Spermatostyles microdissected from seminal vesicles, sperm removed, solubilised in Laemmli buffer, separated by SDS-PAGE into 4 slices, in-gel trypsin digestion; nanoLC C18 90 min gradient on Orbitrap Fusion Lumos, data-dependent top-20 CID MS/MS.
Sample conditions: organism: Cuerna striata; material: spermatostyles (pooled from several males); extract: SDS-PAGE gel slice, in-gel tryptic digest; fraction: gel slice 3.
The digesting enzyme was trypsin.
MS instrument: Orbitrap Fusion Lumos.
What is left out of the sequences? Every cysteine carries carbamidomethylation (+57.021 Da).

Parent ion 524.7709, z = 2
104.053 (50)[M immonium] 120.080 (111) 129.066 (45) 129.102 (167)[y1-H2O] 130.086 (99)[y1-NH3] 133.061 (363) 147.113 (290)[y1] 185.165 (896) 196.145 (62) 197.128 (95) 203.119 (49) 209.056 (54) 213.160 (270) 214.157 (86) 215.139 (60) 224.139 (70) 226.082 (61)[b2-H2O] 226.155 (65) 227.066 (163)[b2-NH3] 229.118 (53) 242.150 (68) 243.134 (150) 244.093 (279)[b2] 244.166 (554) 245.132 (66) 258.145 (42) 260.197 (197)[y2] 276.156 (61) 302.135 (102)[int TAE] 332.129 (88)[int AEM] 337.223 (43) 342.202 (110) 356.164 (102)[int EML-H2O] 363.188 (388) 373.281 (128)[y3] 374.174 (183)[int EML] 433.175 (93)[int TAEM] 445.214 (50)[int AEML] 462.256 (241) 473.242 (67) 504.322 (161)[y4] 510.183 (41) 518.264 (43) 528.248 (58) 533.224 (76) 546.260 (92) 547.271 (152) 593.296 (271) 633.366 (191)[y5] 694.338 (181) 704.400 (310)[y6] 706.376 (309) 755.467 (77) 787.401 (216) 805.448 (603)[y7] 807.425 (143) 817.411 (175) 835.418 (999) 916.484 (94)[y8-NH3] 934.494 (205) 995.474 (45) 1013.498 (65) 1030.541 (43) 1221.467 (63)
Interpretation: DQTAEMLLK 0.99
Modified residues: none | Molecular formula: C44H77N11O16S | Precursor mass error: +0.2 ppm | Backbone bonds with an ion: 7 of 8 | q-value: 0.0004 | Protein: Succinate--CoA ligase [ADP-forming] subunit beta, mitochondrial (g.31321, A0A1B6FWG5) | Residues: 221-229 | Measured neutral mass: 1047.527 Da
Likely co-fragmented peptide: LVELMVSEK, 2+, precursor 524.29. Ions: b2 213.160, y2 276.156, b3 342.202, y3 363.188, y4 462.256, y5 593.296, y6 706.376, y7 835.418, y8 934.494